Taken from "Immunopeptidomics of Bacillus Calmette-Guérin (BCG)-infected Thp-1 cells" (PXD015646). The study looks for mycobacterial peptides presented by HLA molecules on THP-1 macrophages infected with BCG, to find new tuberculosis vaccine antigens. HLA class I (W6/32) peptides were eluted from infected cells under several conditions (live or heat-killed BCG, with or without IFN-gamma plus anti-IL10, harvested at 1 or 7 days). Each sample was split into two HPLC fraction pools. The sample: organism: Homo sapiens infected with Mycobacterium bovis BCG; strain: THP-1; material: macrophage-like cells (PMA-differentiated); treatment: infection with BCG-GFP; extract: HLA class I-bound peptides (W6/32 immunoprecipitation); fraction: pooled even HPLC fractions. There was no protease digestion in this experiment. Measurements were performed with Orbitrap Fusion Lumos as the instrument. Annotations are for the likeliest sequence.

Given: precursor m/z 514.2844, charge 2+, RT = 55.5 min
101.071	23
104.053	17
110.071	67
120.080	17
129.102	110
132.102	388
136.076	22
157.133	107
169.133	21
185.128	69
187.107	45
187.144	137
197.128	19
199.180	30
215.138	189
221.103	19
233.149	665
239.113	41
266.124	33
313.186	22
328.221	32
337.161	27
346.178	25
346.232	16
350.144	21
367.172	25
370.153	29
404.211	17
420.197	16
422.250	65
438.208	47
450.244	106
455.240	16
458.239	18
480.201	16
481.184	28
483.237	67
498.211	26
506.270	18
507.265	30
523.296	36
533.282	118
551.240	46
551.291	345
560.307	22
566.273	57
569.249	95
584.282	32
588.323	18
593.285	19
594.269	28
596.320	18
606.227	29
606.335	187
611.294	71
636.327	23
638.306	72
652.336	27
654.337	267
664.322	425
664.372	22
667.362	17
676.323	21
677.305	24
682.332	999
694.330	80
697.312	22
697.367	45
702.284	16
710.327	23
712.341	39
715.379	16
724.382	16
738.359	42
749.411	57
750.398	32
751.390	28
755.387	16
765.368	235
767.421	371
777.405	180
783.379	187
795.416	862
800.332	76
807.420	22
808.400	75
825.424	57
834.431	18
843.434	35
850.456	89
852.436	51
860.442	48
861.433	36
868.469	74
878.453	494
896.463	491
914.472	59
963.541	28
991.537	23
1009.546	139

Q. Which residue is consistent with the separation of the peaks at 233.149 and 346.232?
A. They sit 113.083 apart, and that matches leucine or isoleucine (L/I) (residue mass 113.084).

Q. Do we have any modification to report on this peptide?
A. No.

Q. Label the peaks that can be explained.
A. 132.102 is y1 +L, 233.149 is y2 +T, 346.232 is y3 +L, 715.379 is y6 +HTM, 843.434 is y7 +Q, 914.472 is y8 +A, 185.128 is b2 +LA, 313.186 is b3 +Q, 450.244 is b4 +H, 551.291 is b5 +T, 682.332 is b6 +M, 795.416 is b7 +L, 896.463 is b8 +T, 215.138 is y2-H2O, 328.221 is y3-H2O, 560.307 is y5-H2O, 697.367 is y6-H2O, 825.424 is y7-H2O, 533.282 is b5-H2O, 664.322 is b6-H2O, 777.405 is b7-H2O, 878.453 is b8-H2O, 157.133 is a2, 422.250 is a4, 523.296 is a5, 654.337 is a6, 767.421 is a7, 868.469 is a8, 221.103 is HT-H2O internal, 239.113 is HT internal, 266.124 is QH internal, 337.161 is AQH internal, 346.178 is TML internal, 367.172 is QHT internal, 370.153 is HTM internal, 438.208 is AQHT internal, 483.237 is HTML internal, 498.211 is QHTM internal, 101.071 is imm(Q), 104.053 is imm(M), 110.071 is imm(H)

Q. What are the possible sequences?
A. LAQHTMLTL
Match confidence: 99%

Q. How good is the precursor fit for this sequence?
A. The m/z calculates to 514.2839, so the error is +1.0 ppm.

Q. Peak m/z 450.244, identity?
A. The ion at m/z 450.244 is b4, corresponding to the first 4 residues (LAQH), charge 1+.